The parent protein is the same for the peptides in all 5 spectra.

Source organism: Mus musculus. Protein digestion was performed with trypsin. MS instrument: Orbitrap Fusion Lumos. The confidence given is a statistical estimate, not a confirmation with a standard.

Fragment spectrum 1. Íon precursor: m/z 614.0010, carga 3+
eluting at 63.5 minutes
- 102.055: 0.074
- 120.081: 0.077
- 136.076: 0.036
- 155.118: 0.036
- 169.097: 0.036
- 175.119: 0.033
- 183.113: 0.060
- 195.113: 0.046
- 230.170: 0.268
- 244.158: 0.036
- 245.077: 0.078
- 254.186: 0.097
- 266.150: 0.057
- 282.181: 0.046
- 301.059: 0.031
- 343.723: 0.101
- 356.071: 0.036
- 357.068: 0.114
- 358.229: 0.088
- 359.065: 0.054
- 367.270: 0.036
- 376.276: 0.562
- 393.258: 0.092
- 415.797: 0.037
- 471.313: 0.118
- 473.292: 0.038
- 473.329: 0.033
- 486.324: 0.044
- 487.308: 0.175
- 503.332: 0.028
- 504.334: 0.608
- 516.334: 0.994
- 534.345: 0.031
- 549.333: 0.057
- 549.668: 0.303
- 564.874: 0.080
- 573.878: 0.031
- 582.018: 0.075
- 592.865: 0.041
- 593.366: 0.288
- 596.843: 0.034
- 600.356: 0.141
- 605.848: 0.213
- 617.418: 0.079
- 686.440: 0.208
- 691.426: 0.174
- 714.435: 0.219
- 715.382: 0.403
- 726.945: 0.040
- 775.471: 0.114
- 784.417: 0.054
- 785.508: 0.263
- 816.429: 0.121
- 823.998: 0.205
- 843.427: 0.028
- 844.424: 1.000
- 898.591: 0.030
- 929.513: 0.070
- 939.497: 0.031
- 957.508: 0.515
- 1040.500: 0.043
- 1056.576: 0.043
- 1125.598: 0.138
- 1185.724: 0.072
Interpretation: (+229.16)-QLEDELVS(+79.97)LQK(+229.16), 0.99
Explained peaks: 102.055: imm(E), 230.170: whole tag, 244.158: y2-NH3^2, 245.077: int ED, 343.723: y4-H3PO4^2, 358.229: b1, 376.276: y1, 393.258: y5-H3PO4^2, 471.313: b2, 486.324: y2-H2O, 487.308: y2-NH3, 504.334: y2, 600.356: b3, 617.418: y3, 686.440: y4-H3PO4, 715.382: b4, 784.417: y4, 785.508: y5-H3PO4, 816.429: a5, 844.424: b5, 898.591: y6-H3PO4, 929.513: a6, 939.497: b6-H2O, 957.508: b6, 1056.576: b7

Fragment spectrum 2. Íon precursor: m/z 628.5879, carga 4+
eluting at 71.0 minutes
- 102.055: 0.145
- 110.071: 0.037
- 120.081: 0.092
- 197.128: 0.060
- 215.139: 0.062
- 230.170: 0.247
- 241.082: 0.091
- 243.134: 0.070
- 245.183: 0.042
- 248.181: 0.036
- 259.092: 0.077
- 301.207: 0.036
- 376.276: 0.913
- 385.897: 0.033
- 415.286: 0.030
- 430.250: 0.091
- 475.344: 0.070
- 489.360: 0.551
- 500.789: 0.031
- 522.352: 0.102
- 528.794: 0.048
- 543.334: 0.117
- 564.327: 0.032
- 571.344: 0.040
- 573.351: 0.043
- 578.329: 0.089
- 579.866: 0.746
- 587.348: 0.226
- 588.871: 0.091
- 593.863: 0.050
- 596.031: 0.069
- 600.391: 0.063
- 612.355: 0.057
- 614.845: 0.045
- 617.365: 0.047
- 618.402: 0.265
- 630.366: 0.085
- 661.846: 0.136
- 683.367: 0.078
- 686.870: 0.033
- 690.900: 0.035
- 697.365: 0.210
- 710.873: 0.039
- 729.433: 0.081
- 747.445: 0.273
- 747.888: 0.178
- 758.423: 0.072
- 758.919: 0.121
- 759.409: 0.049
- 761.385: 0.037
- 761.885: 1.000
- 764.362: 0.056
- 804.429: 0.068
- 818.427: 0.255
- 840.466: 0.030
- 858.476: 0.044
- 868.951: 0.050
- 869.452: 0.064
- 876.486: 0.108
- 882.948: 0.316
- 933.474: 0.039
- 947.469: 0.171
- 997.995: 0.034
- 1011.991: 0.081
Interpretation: (+229.16)-AELSEGK(+229.16)C(+45.99)AELEEELK(+229.16), 0.99
Explained peaks: 102.055: imm(E), 215.139: int EL-CO, 230.170: whole tag, 241.082: int EE-H2O, 243.134: int EL, 245.183: y2^2, 259.092: int EE, 301.207: b1, 376.276: y1, 415.286: int GK(+229.16), 430.250: b2, 489.360: y2, 543.334: b3, 587.348: b7^2, 600.391: y3-H2O, 612.355: b4-H2O, 618.402: y3, 630.366: b4, 661.846: b8^2, 697.365: b9^2, 729.433: y4-H2O, 747.445: y4, 759.409: b5, 761.885: b10^2, 818.427: b11^2, 858.476: y5-H2O, 876.486: y5, 882.948: b12^2, 947.469: b13^2, 1011.991: b14^2

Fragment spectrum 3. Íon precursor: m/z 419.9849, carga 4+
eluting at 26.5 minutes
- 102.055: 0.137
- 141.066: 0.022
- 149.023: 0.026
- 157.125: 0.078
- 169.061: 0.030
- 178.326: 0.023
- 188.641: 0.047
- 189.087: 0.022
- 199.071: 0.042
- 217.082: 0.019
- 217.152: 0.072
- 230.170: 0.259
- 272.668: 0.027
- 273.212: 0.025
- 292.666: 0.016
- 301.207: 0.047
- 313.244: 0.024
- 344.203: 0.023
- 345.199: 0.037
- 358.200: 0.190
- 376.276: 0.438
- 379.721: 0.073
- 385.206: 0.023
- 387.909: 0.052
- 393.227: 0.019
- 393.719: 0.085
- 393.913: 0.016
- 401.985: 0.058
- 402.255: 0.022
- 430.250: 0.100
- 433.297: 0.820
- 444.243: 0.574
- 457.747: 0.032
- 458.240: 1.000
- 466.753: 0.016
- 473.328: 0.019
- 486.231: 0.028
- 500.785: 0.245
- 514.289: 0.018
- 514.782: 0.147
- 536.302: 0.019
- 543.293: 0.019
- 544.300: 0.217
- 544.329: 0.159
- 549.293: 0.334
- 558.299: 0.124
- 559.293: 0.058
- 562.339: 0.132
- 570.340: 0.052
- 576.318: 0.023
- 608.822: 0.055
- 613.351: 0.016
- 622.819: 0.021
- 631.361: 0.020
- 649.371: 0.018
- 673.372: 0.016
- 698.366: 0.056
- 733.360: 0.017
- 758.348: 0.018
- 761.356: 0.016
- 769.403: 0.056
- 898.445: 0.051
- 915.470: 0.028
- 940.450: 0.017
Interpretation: (+229.16)-AEERAELSEGK(+229.16), 0.99
Explained peaks: 102.055: imm(E), 188.641: y1^2, 189.087: int SE-CO, 199.071: int SE-H2O, 217.082: int SE, 217.152: y2^2, 230.170: whole tag, 272.668: y3-H2O^2, 273.212: a1, 301.207: b1, 358.200: b4^2, 376.276: y1, 385.206: b5-NH3^2, 393.719: b5^2, 402.255: a2, 430.250: b2, 433.297: y2, 458.240: b6^2, 486.231: int EERA, 514.782: b7^2, 544.329: y3-H2O, 549.293: b8-H2O^2, 558.299: b8^2, 559.293: b3, 562.339: y3, 622.819: b9^2, 631.361: y4-H2O, 649.371: y4, 698.366: b4-NH3, 769.403: b5-NH3, 898.445: b6-NH3, 915.470: b6

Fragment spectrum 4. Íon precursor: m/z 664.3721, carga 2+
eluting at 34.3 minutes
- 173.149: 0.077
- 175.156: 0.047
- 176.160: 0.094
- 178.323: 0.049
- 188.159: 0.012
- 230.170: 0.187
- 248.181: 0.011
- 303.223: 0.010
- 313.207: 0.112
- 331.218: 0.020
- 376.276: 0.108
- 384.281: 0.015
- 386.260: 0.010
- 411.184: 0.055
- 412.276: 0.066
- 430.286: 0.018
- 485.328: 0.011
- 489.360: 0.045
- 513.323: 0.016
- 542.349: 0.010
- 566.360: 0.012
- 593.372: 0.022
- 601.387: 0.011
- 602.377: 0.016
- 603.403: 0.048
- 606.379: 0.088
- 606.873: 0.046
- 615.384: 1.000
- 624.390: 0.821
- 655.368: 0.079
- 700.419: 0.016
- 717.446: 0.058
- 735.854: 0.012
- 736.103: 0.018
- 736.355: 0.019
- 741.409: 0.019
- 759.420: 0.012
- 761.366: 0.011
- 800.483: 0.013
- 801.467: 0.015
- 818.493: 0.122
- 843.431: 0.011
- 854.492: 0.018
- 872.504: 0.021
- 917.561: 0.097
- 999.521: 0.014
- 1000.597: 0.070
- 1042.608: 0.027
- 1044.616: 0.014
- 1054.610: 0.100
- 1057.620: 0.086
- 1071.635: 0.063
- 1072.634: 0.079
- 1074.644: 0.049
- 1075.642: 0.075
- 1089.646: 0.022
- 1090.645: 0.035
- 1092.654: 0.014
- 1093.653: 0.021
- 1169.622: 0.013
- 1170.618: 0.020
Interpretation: (+229.16)-T(+79.97)VTNNLK(+229.16), 0.99
Explained peaks: 230.170: whole tag, 376.276: y1, 411.184: b1, 412.276: b2-H3PO4, 489.360: y2, 513.323: b3-H3PO4, 603.403: y3, 615.384: precursor-H3PO4^2, 655.368: precursor-H2O^2, 700.419: y4-NH3, 717.446: y4, 741.409: b5-H3PO4, 800.483: y5-H2O, 801.467: y5-NH3, 818.493: y5, 854.492: b6-H3PO4, 917.561: y6

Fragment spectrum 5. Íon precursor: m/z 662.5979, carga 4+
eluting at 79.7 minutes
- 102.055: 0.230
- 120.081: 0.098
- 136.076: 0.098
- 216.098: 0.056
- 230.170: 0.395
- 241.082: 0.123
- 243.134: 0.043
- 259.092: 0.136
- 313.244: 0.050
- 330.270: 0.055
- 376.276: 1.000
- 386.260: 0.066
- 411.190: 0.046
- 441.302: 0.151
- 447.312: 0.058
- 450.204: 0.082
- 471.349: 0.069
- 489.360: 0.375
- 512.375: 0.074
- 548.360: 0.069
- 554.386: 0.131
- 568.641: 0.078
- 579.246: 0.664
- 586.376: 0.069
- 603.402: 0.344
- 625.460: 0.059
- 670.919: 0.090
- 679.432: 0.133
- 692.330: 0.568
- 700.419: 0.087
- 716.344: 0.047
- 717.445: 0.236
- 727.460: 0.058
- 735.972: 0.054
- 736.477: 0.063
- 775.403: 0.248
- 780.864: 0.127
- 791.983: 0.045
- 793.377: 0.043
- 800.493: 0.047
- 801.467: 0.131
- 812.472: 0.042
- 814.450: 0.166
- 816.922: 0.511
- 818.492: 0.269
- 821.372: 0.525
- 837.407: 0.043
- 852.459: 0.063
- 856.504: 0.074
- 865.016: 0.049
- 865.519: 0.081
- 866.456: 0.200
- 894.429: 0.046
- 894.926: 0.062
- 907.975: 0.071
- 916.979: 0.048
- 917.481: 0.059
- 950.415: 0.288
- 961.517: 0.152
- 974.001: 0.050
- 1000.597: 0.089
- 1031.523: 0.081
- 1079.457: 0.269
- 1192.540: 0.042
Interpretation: (+229.16)-C(+45.99)AELEEELK(+229.16)T(+79.97)VTNNLK(+229.16), 0.99
Explained peaks: 102.055: imm(E), 216.098: int TN, 230.170: whole tag, 241.082: int EE-H2O, 243.134: int EL, 259.092: int EE, 376.276: y1, 450.204: b2, 471.349: y2-H2O, 489.360: y2, 579.246: b3, 586.376: y3-NH3, 603.402: y3, 679.432: y8-H3PO4^2, 692.330: b4, 700.419: y4-NH3, 717.445: y4, 735.972: y9-H3PO4^2, 736.477: y9-H3PO4^2+i, 775.403: b9^2, 793.377: a5, 801.467: y5-NH3, 816.922: b10-H3PO4^2, 818.492: y5, 821.372: b5, 865.016: y11-H3PO4^2, 865.519: y11-H3PO4^2+i, 866.456: b11-H3PO4^2, 916.979: b12-H3PO4^2, 917.481: b12-H3PO4^2+i, 950.415: b6, 974.001: b13-H3PO4^2, 1000.597: y7-H3PO4, 1079.457: b7, 1192.540: b8

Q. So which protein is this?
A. Tropomyosin alpha-1 chain (Tpm1, P58771).

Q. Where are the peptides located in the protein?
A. QLEDELVSLQK (38-48), AEERAELSEGK (179-189), AELSEGKCAELEEELK (183-198), CAELEEELKTVTNNLK (190-205), TVTNNLK (199-205).

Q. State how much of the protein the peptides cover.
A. Residue count: 38 covered of 284 total (13%).